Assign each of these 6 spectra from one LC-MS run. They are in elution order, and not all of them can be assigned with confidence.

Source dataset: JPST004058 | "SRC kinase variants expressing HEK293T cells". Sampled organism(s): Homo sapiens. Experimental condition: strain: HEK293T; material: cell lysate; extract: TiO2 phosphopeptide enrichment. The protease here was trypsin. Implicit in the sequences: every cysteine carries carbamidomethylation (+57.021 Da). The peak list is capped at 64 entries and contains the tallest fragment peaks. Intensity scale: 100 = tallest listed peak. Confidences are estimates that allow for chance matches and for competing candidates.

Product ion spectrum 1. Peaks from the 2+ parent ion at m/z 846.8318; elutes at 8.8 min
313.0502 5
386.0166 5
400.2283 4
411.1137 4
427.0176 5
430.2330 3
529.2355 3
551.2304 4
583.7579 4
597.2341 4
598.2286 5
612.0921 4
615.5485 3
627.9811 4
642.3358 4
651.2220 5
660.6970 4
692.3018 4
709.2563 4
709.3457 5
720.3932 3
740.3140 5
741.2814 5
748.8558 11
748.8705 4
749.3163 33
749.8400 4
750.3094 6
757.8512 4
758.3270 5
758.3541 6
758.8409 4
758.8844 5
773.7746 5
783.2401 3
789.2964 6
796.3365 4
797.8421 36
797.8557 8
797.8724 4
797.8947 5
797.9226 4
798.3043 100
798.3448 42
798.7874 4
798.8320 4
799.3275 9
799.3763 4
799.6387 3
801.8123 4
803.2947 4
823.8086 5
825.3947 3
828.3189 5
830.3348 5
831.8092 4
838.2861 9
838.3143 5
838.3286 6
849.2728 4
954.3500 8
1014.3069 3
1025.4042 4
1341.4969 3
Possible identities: {"RKDS[+79.9663]EEEAAS[+79.9663]PEGK": "90%"}
Chemical formula: C61H103N19O33P2; Matched intensity: 15%; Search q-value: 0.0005; Taxon: Homo sapiens
Peak labels:
313.0502 5 ?
386.0166 5 ?
400.2283 4 b3
411.1137 4 ?
427.0176 5 ?
430.2330 3 y4
529.2355 3 ?
551.2304 4 ?
583.7579 4 ?
597.2341 4 y5
598.2286 5 y11-H3PO4++
612.0921 4 ?
615.5485 3 ?
627.9811 4 ?
642.3358 4 ?
651.2220 5 ?
660.6970 4 ?
692.3018 4 ?
709.2563 4 ?
709.3457 5 ?
720.3932 3 ?
740.3140 5 ?
741.2814 5 ?
748.8558 11 ?
748.8705 4 ?
749.3163 33 ?
749.8400 4 ?
750.3094 6 ?
757.8512 4 ?
758.3270 5 ?
758.3541 6 ?
758.8409 4 ?
758.8844 5 ?
773.7746 5 b13++
783.2401 3 ?
789.2964 6 ?
796.3365 4 ?
797.8421 36 precursor-H3PO4++
797.8557 8 ?
797.8724 4 ?
797.8947 5 ?
797.9226 4 ?
798.3043 100 ?
798.3448 42 ?
798.7874 4 ?
798.8320 4 ?
799.3275 9 ?
799.3763 4 ?
799.6387 3 ?
801.8123 4 ?
803.2947 4 ?
823.8086 5 ?
825.3947 3 ?
828.3189 5 ?
830.3348 5 ?
831.8092 4 ?
838.2861 9 ?
838.3143 5 precursor-NH3++
838.3286 6 ?
849.2728 4 ?
954.3500 8 b7
1014.3069 3 ?
1025.4042 4 b8
1341.4969 3 ?

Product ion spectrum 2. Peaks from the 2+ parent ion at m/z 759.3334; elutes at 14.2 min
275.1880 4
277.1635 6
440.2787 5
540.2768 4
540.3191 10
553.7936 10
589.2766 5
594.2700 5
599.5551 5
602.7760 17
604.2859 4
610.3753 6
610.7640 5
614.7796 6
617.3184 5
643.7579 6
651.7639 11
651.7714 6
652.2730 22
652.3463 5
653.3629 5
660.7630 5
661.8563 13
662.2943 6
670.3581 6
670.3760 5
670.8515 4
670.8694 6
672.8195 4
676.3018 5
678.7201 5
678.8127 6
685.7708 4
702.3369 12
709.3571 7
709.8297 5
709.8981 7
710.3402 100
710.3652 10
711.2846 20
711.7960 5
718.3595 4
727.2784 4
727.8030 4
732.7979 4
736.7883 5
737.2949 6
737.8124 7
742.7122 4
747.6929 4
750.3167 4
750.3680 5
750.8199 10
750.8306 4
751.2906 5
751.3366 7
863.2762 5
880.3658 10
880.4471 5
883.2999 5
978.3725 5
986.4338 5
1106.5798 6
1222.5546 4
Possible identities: {"SKPNLPS[+79.9663]ES[+79.9663]RSR": "20%", "SKPNLPS[+79.9663]ESRS[+79.9663]R": "20%", "SKPNLPSES[+79.9663]RS[+79.9663]R": "15%"}
The site of the modification is ambiguous.
Peak labels, assuming the first:
275.1880 4 ?
277.1635 6 ?
440.2787 5 ?
540.2768 4 ?
540.3191 10 b5
553.7936 10 ?
589.2766 5 ?
594.2700 5 ?
599.5551 5 ?
602.7760 17 y10-H3PO4++
604.2859 4 ?
610.3753 6 ?
610.7640 5 ?
614.7796 6 ?
617.3184 5 ?
643.7579 6 ?
651.7639 11 y10++
651.7714 6 ?
652.2730 22 ?
652.3463 5 ?
653.3629 5 ?
660.7630 5 ?
661.8563 13 ?
662.2943 6 ?
670.3581 6 ?
670.3760 5 ?
670.8515 4 ?
670.8694 6 ?
672.8195 4 ?
676.3018 5 ?
678.7201 5 ?
678.8127 6 ?
685.7708 4 ?
702.3369 12 ?
709.3571 7 ?
709.8297 5 ?
709.8981 7 ?
710.3402 100 precursor-H3PO4++
710.3652 10 ?
711.2846 20 ?
711.7960 5 ?
718.3595 4 ?
727.2784 4 ?
727.8030 4 ?
732.7979 4 ?
736.7883 5 ?
737.2949 6 ?
737.8124 7 ?
742.7122 4 ?
747.6929 4 ?
750.3167 4 precursor-H2O++
750.3680 5 ?
750.8199 10 precursor-NH3++
750.8306 4 ?
751.2906 5 ?
751.3366 7 ?
863.2762 5 y6-H2O
880.3658 10 y7-H3PO4
880.4471 5 ?
883.2999 5 ?
978.3725 5 ?
986.4338 5 ?
1106.5798 6 ?
1222.5546 4 ?

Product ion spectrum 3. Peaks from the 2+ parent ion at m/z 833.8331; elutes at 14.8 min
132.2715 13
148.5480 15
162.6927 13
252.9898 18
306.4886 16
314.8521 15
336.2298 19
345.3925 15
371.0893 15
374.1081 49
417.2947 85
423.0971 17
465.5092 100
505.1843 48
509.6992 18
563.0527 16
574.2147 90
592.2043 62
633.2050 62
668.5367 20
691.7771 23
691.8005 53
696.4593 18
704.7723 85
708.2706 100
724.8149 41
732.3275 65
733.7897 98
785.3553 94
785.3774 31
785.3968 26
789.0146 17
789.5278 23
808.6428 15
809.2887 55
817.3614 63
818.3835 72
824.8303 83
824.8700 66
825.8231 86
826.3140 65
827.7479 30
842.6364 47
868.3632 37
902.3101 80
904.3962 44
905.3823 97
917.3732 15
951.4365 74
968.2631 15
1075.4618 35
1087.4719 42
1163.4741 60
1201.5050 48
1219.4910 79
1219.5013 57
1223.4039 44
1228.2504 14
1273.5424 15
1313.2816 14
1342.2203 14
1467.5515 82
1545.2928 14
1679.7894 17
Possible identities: {"AESCGSGNSTGY[+79.9663]QIR": "90%"}
Chemical formula: C62H100N21O29PS; Matched intensity: 17%; Taxon: Homo sapiens
Peak labels:
132.2715 13 ?
148.5480 15 ?
162.6927 13 ?
252.9898 18 ?
306.4886 16 ?
314.8521 15 ?
336.2298 19 ?
345.3925 15 ?
371.0893 15 ?
374.1081 49 ?
417.2947 85 ?
423.0971 17 ?
465.5092 100 ?
505.1843 48 ?
509.6992 18 ?
563.0527 16 ?
574.2147 90 ?
592.2043 62 b6
633.2050 62 ?
668.5367 20 ?
691.7771 23 ?
691.8005 53 ?
696.4593 18 ?
704.7723 85 ?
708.2706 100 ?
724.8149 41 ?
732.3275 65 ?
733.7897 98 y13++
785.3553 94 ?
785.3774 31 ?
785.3968 26 ?
789.0146 17 ?
789.5278 23 ?
808.6428 15 ?
809.2887 55 ?
817.3614 63 y6
818.3835 72 ?
824.8303 83 precursor-H2O++
824.8700 66 ?
825.8231 86 ?
826.3140 65 ?
827.7479 30 ?
842.6364 47 ?
868.3632 37 ?
902.3101 80 ?
904.3962 44 y7
905.3823 97 ?
917.3732 15 ?
951.4365 74 ?
968.2631 15 ?
1075.4618 35 y9
1087.4719 42 ?
1163.4741 60 ?
1201.5050 48 y11-H2O
1219.4910 79 ?
1219.5013 57 y11
1223.4039 44 ?
1228.2504 14 ?
1273.5424 15 ?
1313.2816 14 ?
1342.2203 14 ?
1467.5515 82 ?
1545.2928 14 ?
1679.7894 17 ?

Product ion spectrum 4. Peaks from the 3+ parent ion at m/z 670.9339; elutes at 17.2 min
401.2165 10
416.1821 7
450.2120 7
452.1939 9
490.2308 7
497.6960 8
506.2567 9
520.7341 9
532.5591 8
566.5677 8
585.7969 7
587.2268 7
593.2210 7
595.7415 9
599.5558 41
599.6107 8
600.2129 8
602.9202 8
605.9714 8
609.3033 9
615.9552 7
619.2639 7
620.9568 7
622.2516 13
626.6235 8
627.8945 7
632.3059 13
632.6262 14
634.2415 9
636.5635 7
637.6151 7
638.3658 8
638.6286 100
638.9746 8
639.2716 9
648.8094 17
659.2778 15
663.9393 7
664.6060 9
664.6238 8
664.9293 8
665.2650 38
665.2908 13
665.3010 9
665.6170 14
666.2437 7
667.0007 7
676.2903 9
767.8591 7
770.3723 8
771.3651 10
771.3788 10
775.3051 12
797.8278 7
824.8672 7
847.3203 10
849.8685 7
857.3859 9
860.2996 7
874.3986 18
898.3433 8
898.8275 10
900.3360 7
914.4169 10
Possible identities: {"LTHFDHY[+79.9663]NQY[+79.9663]EQQK": "60%"}
Peak labels:
401.2165 10 ?
416.1821 7 ?
450.2120 7 ?
452.1939 9 ?
490.2308 7 ?
497.6960 8 b7++
506.2567 9 ?
520.7341 9 ?
532.5591 8 ?
566.5677 8 ?
585.7969 7 ?
587.2268 7 ?
593.2210 7 ?
595.7415 9 ?
599.5558 41 y12+++
599.6107 8 ?
600.2129 8 ?
602.9202 8 ?
605.9714 8 ?
609.3033 9 ?
615.9552 7 ?
619.2639 7 ?
620.9568 7 ?
622.2516 13 ?
626.6235 8 ?
627.8945 7 ?
632.3059 13 ?
632.6262 14 ?
634.2415 9 ?
636.5635 7 ?
637.6151 7 ?
638.3658 8 ?
638.6286 100 ?
638.9746 8 ?
639.2716 9 ?
648.8094 17 ?
659.2778 15 ?
663.9393 7 ?
664.6060 9 ?
664.6238 8 ?
664.9293 8 precursor-H2O+++
665.2650 38 precursor-NH3+++
665.2908 13 ?
665.3010 9 ?
665.6170 14 ?
666.2437 7 ?
667.0007 7 ?
676.2903 9 ?
767.8591 7 ?
770.3723 8 ?
771.3651 10 ?
771.3788 10 ?
775.3051 12 y5
797.8278 7 ?
824.8672 7 ?
847.3203 10 ?
849.8685 7 ?
857.3859 9 ?
860.2996 7 b12-NH3++
874.3986 18 ?
898.3433 8 ?
898.8275 10 y12++
900.3360 7 ?
914.4169 10 ?

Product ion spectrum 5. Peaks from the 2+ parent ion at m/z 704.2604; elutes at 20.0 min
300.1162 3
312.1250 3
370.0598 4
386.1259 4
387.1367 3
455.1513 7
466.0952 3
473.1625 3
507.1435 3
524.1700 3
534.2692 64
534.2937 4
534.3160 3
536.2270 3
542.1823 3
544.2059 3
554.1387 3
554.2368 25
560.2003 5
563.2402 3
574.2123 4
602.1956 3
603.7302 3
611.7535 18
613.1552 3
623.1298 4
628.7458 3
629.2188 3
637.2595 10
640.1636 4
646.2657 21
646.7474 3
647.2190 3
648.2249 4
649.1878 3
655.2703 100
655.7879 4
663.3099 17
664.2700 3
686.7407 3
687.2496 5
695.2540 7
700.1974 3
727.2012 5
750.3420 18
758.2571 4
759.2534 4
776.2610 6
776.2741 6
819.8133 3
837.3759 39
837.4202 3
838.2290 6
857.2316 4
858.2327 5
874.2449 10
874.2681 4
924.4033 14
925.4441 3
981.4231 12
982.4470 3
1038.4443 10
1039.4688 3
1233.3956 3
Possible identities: {"SDS[+79.9663]GGSSSEPFDR": "95%", "S[+79.9663]DSGGSSSEPFDR": "5%"}
The site of the modification is ambiguous.
Chemical formula: C52H79N16O28P; Matched intensity: 69%; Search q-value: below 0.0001; Taxon: Homo sapiens
Peak labels, assuming the first:
300.1162 3 ?
312.1250 3 ?
370.0598 4 b3
386.1259 4 b5-H3PO4
387.1367 3 ?
455.1513 7 ?
466.0952 3 b5-H2O
473.1625 3 b6-H3PO4
507.1435 3 ?
524.1700 3 ?
534.2692 64 y4
534.2937 4 ?
534.3160 3 ?
536.2270 3 ?
542.1823 3 ?
544.2059 3 ?
554.1387 3 ?
554.2368 25 y11-H3PO4++
560.2003 5 b7-H3PO4
563.2402 3 ?
574.2123 4 ?
602.1956 3 ?
603.7302 3 ?
611.7535 18 y12-H3PO4++
613.1552 3 ?
623.1298 4 ?
628.7458 3 ?
629.2188 3 ?
637.2595 10 ?
640.1636 4 b7-H2O
646.2657 21 ?
646.7474 3 ?
647.2190 3 b8-H3PO4
648.2249 4 ?
649.1878 3 ?
655.2703 100 precursor-H3PO4++
655.7879 4 ?
663.3099 17 y5
664.2700 3 ?
686.7407 3 ?
687.2496 5 ?
695.2540 7 precursor-H2O++
700.1974 3 ?
727.2012 5 b8-H2O
750.3420 18 y6
758.2571 4 ?
759.2534 4 ?
776.2610 6 ?
776.2741 6 b9-H3PO4
819.8133 3 ?
837.3759 39 y7
837.4202 3 ?
838.2290 6 ?
857.2316 4 ?
858.2327 5 ?
874.2449 10 b9
874.2681 4 ?
924.4033 14 y8
925.4441 3 ?
981.4231 12 y9
982.4470 3 ?
1038.4443 10 y10
1039.4688 3 ?
1233.3956 3 b12

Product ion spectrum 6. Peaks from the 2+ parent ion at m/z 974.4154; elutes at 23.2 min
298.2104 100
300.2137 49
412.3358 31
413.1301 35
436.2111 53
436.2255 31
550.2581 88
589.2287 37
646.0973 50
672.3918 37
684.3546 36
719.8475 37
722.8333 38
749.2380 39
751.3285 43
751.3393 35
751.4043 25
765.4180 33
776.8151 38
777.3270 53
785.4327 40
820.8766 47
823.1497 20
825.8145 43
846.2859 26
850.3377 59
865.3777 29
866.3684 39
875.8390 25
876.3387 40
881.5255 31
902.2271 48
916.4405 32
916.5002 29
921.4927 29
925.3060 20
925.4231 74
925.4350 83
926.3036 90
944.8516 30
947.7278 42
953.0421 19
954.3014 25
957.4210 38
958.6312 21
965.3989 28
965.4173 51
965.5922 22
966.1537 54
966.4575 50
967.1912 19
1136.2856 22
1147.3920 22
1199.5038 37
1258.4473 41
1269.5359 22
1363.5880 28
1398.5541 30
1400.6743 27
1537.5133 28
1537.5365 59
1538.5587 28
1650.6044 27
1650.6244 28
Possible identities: {"VVVISSSEDS[+79.9663]DAENSSSR": "85%"}
Chemical formula: C73H123N22O38P; Matched intensity: 26%; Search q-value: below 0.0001; Taxon: Homo sapiens
Peak labels:
298.2104 100 b3
300.2137 49 ?
412.3358 31 ?
413.1301 35 ?
436.2111 53 y4
436.2255 31 ?
550.2581 88 y5
589.2287 37 ?
646.0973 50 ?
672.3918 37 b7
684.3546 36 ?
719.8475 37 ?
722.8333 38 ?
749.2380 39 ?
751.3285 43 ?
751.3393 35 ?
751.4043 25 ?
765.4180 33 ?
776.8151 38 y15-H3PO4++
777.3270 53 ?
785.4327 40 ?
820.8766 47 ?
823.1497 20 ?
825.8145 43 y15++
846.2859 26 ?
850.3377 59 ?
865.3777 29 y8
866.3684 39 ?
875.8390 25 ?
876.3387 40 ?
881.5255 31 ?
902.2271 48 ?
916.4405 32 ?
916.5002 29 ?
921.4927 29 ?
925.3060 20 ?
925.4231 74 precursor-H3PO4++
925.4350 83 ?
926.3036 90 ?
944.8516 30 ?
947.7278 42 ?
953.0421 19 ?
954.3014 25 ?
957.4210 38 ?
958.6312 21 ?
965.3989 28 precursor-H2O++
965.4173 51 ?
965.5922 22 ?
966.1537 54 ?
966.4575 50 ?
967.1912 19 ?
1136.2856 22 ?
1147.3920 22 y10
1199.5038 37 ?
1258.4473 41 ?
1269.5359 22 b12
1363.5880 28 ?
1398.5541 30 b13
1400.6743 27 ?
1537.5133 28 ?
1537.5365 59 y14
1538.5587 28 ?
1650.6044 27 y15
1650.6244 28 ?